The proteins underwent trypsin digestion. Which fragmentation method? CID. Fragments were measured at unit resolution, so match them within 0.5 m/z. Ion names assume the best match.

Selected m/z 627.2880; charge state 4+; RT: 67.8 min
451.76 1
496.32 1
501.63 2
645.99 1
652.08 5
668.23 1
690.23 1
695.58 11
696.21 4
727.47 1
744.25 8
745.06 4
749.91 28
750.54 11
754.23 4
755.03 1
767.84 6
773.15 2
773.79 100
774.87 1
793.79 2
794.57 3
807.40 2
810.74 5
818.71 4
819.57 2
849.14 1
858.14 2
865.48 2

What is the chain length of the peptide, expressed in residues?
It contains 21 residues.

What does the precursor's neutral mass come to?
Evaluating 4 × (m/z − 1.00728) gives 2505.123 Da.

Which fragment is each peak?
858.14 [y14(2+)], 695.58 [y17(3+)], 749.91 [y18(3+)], 773.79 [y19(3+)]

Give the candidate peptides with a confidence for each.
  STAYMTHQVFNSHHSETEMLR, secure

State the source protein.
Glycine dehydrogenase (decarboxylating) (gcvP, Q6MPZ6, Bdellovibrio bacteriovorus), residues 467 to 487.